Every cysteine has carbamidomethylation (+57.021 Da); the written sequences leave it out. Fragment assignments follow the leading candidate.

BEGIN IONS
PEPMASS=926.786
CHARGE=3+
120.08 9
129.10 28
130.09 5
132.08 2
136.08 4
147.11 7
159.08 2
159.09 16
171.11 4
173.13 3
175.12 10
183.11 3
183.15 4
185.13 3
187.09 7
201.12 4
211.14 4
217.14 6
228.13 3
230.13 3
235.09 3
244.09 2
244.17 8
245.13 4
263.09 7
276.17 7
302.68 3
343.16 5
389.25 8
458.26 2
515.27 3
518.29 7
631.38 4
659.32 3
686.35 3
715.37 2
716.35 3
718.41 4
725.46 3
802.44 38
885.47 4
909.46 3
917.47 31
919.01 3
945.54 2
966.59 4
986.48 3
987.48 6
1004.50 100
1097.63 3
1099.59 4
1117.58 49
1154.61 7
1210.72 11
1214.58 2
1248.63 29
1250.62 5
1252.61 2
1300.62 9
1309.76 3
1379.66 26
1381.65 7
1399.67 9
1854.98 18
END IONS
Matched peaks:
1004.50  y9
1117.58  y10
802.44  y7
917.47  y8
1248.63  y11
1379.66  y12
159.09  imm(W)
175.12  y1
1399.67  b14
1300.62  b13
389.25  y3
263.09  internal-MM
518.29  y4
276.17  y2
987.48  y9-NH3
217.14  internal-ML-CO
343.16  internal-GLGD
201.12  internal-SL
171.11  internal-LG
885.47  b8
245.13  internal-ML
631.38  y5
228.13  internal-NL
986.48  y9-H2O
183.11  internal-SL-H2O
235.09  internal-MM-CO
173.13  internal-SL-CO
230.13  a2
515.27  b4
1252.61  y24-NH3²⁺
715.37  b6
458.26  internal-KESL
244.09  internal-DAG
Likeliest peptide: AWKESLGLGDDAGVMMLSDGNLELTR
Assignment confidence: high, 99%
Other contenders: -
Elemental formula: C118H192N32O41S2; Matched intensity: 70%; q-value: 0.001; From protein: Glutaredoxin-dependent peroxiredoxin (LOC100844889, I1HY81); Position in protein: 149-174; Protein's organism: Brachypodium distachyon; Observed mass: 2777.336 Da; Order not shown by the fragments: A1-E4, S5-L6, G7-L8, G9-G13, G20-N21

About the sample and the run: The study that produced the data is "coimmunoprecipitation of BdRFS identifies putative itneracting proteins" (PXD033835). The sample derives from Brachypodium distachyon. Co-IP eluates run briefly on 12.5% SDS-PAGE, excised as single band, reduced, alkylated, in-gel trypsin digested; nanoLC on C18 PepMap 25 cm, 30 min gradient; Q Exactive HF-X top-15 DDA with HCD. enzyme=trypsin. Fragments with a clear isotope pattern were recalculated as singly charged ions.